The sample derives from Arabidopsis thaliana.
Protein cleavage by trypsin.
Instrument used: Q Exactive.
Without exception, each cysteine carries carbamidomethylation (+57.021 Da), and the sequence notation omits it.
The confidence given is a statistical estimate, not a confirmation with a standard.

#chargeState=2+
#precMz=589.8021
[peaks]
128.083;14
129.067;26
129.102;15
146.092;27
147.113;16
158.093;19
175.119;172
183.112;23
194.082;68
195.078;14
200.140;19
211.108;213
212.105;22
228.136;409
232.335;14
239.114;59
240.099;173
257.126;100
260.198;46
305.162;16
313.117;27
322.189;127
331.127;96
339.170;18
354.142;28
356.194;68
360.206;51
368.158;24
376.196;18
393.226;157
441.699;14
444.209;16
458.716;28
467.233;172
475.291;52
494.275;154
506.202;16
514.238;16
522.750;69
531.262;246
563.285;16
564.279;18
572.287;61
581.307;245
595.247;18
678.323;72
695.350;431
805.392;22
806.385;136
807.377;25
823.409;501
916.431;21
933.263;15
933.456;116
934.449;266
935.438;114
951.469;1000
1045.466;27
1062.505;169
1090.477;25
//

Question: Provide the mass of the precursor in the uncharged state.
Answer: Neutral mass = 2 × (m/z − 1.00728) = 1177.590 Da.

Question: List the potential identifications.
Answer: VQQQNSTAFR - 99%

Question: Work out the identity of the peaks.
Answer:
- y(1)-NH3, 158.093
- y(1), 175.119
- a(2), 200.140
- b(2)-NH3, 211.108
- b(2), 228.136
- internal QQ, 257.126
- y(2)-NH3, 305.162
- y(2), 322.189
- b(3)-NH3, 339.170
- b(3), 356.194
- y(3)-NH3, 376.196
- y(3), 393.226
- y(4), 494.275
- y(9)-H2O^2, 531.262
- y(5)-NH3, 564.279
- y(5), 581.307
- y(6)-NH3, 678.323
- y(6), 695.350
- y(7)-H2O, 805.392
- y(7)-NH3, 806.385
- y(7), 823.409
- y(8)-H2O, 933.456
- y(8)-NH3, 934.449
- y(8), 951.469
- y(9)-NH3, 1062.505

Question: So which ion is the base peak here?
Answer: m/z 951.469 represents y(8), namely the last 8 residues (QQNSTAFR), charge 1+.

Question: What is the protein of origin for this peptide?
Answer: Cystathionine gamma-synthase 1, chloroplastic (CGS1, P55217), residues 432 to 441 (shared; other genes: 1).